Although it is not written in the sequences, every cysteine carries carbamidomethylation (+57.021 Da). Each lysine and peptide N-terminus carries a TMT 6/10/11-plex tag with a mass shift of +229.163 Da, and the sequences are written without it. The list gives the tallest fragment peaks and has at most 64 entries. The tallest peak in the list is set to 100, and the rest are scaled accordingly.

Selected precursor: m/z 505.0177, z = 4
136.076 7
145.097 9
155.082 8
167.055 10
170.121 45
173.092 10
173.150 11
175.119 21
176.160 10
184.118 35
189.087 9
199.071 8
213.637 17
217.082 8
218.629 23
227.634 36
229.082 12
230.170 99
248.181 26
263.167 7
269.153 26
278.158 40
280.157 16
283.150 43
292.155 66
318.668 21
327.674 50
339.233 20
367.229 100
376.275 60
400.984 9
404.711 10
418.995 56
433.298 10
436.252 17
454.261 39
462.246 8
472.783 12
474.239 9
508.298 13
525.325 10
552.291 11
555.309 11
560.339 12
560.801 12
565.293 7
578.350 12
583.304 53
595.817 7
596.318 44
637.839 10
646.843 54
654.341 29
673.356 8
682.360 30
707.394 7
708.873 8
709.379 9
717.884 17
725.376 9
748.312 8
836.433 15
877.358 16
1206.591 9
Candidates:
* HSEAATAQREEW[Oxidation]K - fairly high, 90%
Modified residues: oxidation on W12; Formula: C81[13C]8H139N23[15N]2O28; Calculated mass: 2016.0430 Da; Precursor error: -0.7 ppm; Matched intensity: 71%; Bond coverage: 11 of 12; Protein: Heterogeneous nuclear ribonucleoprotein D0 (HNRNPD, Q14103); Position in protein: 86-98; Species: Homo sapiens; Order taken from the database: Q8-R9
Marked peaks: internal-AT-CO (145.097); internal-AT-H2O (155.082); internal-AT (173.092); b1++ (184.118); internal-SE-CO (189.087); internal-SE-H2O (199.071); internal-SE (217.082); b2-H2O++ (218.629); b2++ (227.634); intact tag (230.170); b3-H2O++ (283.150); b3++ (292.155); b4-H2O++ (318.668); b4++ (327.674); a1+ (339.233); b1+ (367.229); y1+ (376.275); b6-H2O++ (404.711); b2-H2O+ (436.252); b2+ (454.261); y6-NH3++ (552.291); a3+ (555.309); y2-H2O+ (560.339); y6++ (560.801); b3-H2O+ (565.293); y2+ (578.350); b3+ (583.304); y7++ (596.318); y8-H2O++ (637.839); y8++ (646.843); b4+ (654.341); y9-H2O++ (673.356); y9++ (682.360); y3+ (707.394); y10-H2O++ (708.873); y10-H2O++ isotope (709.379); y10++ (717.884); b5+ (725.376); y4+ (836.433)

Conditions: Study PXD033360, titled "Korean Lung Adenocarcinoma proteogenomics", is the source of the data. The sample is from Homo sapiens. Sample details: material: lung tissue; clinical group: never-smoker lung adenocarcinoma without EGFR or ALK alteration; extract: tryptic peptides, high-pH reversed-phase fraction, global proteome; fraction: 24. Proteins were proteolysed with trypsin. Acquisition details: instrument Q Exactive, fragmentation HCD.